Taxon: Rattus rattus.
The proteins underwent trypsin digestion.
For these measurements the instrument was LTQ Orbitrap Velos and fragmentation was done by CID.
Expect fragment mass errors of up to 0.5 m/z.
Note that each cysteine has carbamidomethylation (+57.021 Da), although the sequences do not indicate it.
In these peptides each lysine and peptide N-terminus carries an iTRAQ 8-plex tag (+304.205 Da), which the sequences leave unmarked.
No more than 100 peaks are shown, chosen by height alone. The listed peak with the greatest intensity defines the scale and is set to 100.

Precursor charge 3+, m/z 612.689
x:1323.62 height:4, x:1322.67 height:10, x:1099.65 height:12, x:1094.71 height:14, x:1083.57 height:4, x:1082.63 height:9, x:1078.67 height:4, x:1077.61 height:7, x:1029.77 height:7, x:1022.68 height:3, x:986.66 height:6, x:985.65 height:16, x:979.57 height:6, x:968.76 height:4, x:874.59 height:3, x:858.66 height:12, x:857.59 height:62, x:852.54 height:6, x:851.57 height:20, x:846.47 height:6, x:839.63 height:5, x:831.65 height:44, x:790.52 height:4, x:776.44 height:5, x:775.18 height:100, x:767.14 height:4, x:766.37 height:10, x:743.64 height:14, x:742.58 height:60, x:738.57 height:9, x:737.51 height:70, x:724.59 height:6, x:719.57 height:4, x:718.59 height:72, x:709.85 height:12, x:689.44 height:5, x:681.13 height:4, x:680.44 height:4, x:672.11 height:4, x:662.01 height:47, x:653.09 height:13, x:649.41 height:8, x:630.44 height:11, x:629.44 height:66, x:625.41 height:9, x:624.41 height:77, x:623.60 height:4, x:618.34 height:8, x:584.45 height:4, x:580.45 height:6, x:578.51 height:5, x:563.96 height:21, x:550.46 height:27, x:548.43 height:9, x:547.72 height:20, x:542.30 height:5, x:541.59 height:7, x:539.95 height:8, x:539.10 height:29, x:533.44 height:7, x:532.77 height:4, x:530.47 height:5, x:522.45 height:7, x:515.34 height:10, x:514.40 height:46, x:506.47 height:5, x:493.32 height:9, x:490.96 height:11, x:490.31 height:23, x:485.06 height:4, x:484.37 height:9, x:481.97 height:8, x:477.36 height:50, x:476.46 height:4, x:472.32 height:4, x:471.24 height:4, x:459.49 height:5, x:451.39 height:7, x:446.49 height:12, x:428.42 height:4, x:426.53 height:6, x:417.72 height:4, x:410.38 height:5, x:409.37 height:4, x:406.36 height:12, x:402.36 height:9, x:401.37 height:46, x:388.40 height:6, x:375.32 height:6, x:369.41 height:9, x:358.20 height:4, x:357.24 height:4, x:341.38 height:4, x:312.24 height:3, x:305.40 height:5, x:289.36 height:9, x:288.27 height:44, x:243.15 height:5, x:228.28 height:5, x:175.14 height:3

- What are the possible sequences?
  TAFLNQDLDLLLR
Estimated confidence: 0.99

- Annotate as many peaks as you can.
  175.14: y1; 288.27: y2; 369.41: b4²⁺; 401.37: y3; 402.36: y3 isotope; 406.36: b1; 477.36: b2; 484.37: y8-H2O²⁺; 490.31: b6²⁺; 493.32: y8²⁺; 514.40: y4; 515.34: y4 isotope; 539.10: b7-H2O²⁺; 547.72: b7²⁺; 550.46: y9²⁺; 624.41: b3; 625.41: b3 isotope; 629.44: y5; 630.44: y5 isotope; 653.09: b9-H2O²⁺; 662.01: b9²⁺; 680.44: y11²⁺; 718.59: b10²⁺; 724.59: y6-H2O; 737.51: b4; 738.57: b4 isotope; 742.58: y6; 743.64: y6 isotope; 775.18: b11²⁺; 831.65: b12²⁺; 851.57: b5; 852.54: b5 isotope; 857.59: y7; 858.66: y7 isotope; 979.57: b6; 985.65: y8; 986.66: y8 isotope; 1077.61: b7-NH3; 1078.67: b7-NH3 isotope; 1082.63: y9-NH3; 1083.57: y9-NH3 isotope; 1094.71: b7; 1099.65: y9; 1322.67: b9; 1323.62: b9 isotope

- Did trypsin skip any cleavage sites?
  None present.

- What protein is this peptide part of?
  Alpha-N-acetylglucosaminidase (Naglu, D3ZZL3, Rattus norvegicus), residues 579 to 591.

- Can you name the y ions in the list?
  y1, y2, y3, y4, y5, y6, y7, y8, y9 and y11.

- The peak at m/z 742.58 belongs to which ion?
  The peak at m/z 742.58 comes from y6, that is, the last 6 residues (LDLLLR), charge 1+.